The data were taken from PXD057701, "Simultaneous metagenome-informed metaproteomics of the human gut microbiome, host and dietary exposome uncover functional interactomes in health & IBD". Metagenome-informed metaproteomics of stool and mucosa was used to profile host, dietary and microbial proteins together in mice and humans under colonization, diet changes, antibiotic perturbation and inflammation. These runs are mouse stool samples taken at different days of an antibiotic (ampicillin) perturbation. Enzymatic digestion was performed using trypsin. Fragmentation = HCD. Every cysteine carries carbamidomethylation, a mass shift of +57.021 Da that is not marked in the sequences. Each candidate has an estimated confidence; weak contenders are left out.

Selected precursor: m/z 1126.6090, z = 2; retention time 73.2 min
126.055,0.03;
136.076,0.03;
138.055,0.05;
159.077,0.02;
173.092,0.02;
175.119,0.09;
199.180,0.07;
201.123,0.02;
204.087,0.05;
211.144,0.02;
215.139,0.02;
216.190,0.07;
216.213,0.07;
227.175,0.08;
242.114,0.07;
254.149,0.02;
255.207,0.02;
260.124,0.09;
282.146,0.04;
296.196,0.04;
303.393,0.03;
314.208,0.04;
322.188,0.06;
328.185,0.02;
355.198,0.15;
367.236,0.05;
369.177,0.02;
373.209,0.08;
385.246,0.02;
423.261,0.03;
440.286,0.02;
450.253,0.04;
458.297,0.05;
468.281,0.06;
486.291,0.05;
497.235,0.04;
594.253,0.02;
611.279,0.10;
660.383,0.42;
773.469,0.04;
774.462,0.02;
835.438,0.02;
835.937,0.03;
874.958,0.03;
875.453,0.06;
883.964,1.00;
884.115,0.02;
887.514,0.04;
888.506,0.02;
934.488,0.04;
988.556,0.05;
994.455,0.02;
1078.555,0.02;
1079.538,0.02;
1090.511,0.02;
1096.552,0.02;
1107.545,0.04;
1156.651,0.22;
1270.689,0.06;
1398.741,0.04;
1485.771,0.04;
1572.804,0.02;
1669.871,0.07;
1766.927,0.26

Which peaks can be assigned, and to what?
y1 = 175.119, y2 = 322.188, y3 = 450.253, y5 = 660.383, y6 = 773.469, y7 = 887.514, y8 = 988.556, y10 = 1156.651, y11 = 1270.689, y12 = 1398.741, y13 = 1485.771, y14 = 1572.804, y15 = 1669.871, y15++ = 835.438, y16 = 1766.927, y16++ = 883.964, y17++ = 934.488, b2 = 227.175, b3 = 314.208, b4 = 385.246, b5 = 486.291, b11 = 1096.552, y16-H2O++ = 874.958, y16-NH3++ = 875.453, b3-H2O = 296.196, b4-H2O = 367.236, b5-H2O = 468.281, b11-H2O = 1078.555, b11-NH3 = 1079.538, a2 = 199.180, a5 = 458.297, int. SA = 159.077, int. AT = 173.092, int. LS = 201.123, int. IP = 211.144, int. SAT-H2O = 242.114, int. SAT = 260.124, int. PPS = 282.146, int. PPSS = 369.177, int. LSAT = 373.209, int. PPSSQ = 497.235, int. PPSSQN = 611.279, y15++ M+1 = 835.937

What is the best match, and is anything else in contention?
LLSATPPSSQNPATNIPLQFR
Estimated confidence: 99%
Runners-up: none in contention

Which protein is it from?
Neutrophilic granule protein (Ngp, O08692, Mus musculus), residues 50 to 70.

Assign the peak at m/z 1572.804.
That peak, m/z 1572.804, is y14: the last 14 residues (SSQNPATNIPLQFR), charge 1+.

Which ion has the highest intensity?
m/z 883.964 corresponds to y16++, i.e. the last 16 residues (PPSSQNPATNIPLQFR), charge 2+.